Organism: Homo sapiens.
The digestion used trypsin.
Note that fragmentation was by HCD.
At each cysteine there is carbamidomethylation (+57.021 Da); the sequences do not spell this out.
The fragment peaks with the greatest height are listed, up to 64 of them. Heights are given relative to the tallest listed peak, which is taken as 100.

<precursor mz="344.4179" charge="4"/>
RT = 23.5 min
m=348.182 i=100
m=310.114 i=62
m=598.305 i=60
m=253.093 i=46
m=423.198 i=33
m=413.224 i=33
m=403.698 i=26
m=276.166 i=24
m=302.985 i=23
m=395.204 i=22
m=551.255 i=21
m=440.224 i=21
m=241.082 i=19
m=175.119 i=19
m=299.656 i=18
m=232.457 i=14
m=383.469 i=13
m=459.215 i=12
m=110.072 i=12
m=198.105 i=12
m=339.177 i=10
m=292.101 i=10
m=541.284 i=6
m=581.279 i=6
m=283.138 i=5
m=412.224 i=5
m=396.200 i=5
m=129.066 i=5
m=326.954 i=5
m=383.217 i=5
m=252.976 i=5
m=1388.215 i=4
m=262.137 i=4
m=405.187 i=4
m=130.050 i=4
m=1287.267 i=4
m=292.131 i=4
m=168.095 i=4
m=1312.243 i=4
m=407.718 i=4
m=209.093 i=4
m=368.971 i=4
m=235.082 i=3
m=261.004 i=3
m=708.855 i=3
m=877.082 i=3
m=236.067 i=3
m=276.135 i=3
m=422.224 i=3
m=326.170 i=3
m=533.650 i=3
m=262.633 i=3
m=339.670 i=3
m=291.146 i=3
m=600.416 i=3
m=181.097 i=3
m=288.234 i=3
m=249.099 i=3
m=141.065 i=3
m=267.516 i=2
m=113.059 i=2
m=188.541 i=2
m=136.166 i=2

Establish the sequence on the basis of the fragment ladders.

The precursor at m/z 344.4179 with charge 4+ has a neutral mass of 1373.642 Da.

y ladder as read from the C-terminus, with water plus a proton (19.018) as the base:
y1 175.119: +156.101 = R
y2 276.166: +101.047 = T
y3 413.224: +137.058 = H
y4 541.284: +128.060 = Q
y5 598.305: +57.021 = G
Last y ion to whole peptide (MH+): 776.34 = an unassigned stretch

The b ladder begins at 1.007 (a proton) and is read from the N-terminus:
b2 253.093: +252.086 = a mass that would fit D + H
b3 310.114: +57.021 = G
b4 423.198: +113.084 = L/I
b5 551.255: +128.057 = Q

The complement of y 598.305 lies 226.10 from b 551.255: a mass that would fit E + P

Sequence with mass gaps: <gap 252.086>GLQ<gap 226.10>GQHTR. Each L may be isoleucine.

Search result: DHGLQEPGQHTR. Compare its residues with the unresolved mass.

252.086 Da is DH, whose residues add up to 252.086.
226.10 Da is EP, whose residues add up to 226.095.
Total: 1373.644 Da calculated, 1373.642 Da from the precursor.

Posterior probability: 99%
Annotation:
m/z 175.12: y1+
m/z 276.17: y2+
m/z 413.22: y3+
m/z 541.28: y4+
m/z 181.10: y4+++
m/z 598.31: y5+
m/z 299.66: y5++
m/z 348.18: y6++
m/z 232.46: y6+++
m/z 253.09: b2+
m/z 310.11: b3+
m/z 423.20: b4+
m/z 551.26: b5+
m/z 276.14: b5++
m/z 396.20: y3-NH3+
m/z 262.14: y4-H2O++
m/z 262.63: y4-NH3++
m/z 581.28: y5-NH3+
m/z 291.15: y5-NH3++
m/z 339.18: y6-H2O++
m/z 339.67: y6-NH3++
m/z 403.70: y7-H2O++
m/z 235.08: b2-H2O+
m/z 292.10: b3-H2O+
m/z 405.19: b4-H2O+
m/z 395.20: a4+
m/z 283.14: int(PGQ)
m/z 110.07: immonium H